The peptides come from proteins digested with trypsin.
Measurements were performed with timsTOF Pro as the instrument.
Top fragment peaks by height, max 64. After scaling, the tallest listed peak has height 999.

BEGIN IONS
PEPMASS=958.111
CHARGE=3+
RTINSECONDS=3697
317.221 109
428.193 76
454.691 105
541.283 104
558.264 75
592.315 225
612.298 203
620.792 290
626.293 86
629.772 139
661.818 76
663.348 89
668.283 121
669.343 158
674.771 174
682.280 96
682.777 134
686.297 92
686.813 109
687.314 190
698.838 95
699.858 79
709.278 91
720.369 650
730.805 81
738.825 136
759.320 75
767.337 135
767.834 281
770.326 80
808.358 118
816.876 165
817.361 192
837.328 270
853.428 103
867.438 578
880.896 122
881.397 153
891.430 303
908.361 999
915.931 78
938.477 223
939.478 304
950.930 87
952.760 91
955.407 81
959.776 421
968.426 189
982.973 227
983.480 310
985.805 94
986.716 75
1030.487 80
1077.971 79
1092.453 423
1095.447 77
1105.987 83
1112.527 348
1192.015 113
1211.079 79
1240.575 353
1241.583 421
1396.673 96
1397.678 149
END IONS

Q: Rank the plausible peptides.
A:
1. HQGPC(pam)DQAPSPC(pam)LGVQC(pam)AFGATC(pam)AVK - 99%

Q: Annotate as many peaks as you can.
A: b8 = 908.361, y7 = 720.369, y8 = 867.438, b10 = 1092.453, y11 M+1 = 1241.583, y11 = 1240.575, y10 = 1112.527, y18²⁺ M+1 = 983.480, y11²⁺ = 620.792, b7 = 837.328, y18²⁺ = 982.973, y5 = 592.315, y9 = 938.477, b15²⁺ = 816.876, internal-PC(pam)LGVQ = 669.343, b16²⁺ M+1 = 881.397, y13 M+1 = 1397.678, b13²⁺ = 738.825, b14²⁺ = 767.337, b12²⁺ M+1 = 682.777, b16²⁺ = 880.896, b15-NH3²⁺ = 808.358, y3 = 317.221, b8²⁺ = 454.691, internal-PC(pam)LGV = 541.283, y13 = 1396.673, b12²⁺ = 682.280, y13²⁺ = 698.838, b6 = 709.278, y6 = 663.348, internal-PSPC(pam)LG = 626.293, y12-NH3²⁺ = 661.818

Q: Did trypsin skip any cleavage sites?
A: Missed sites: 0.

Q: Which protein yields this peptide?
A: Agrin (AGRN, O00468), residues 457 to 482.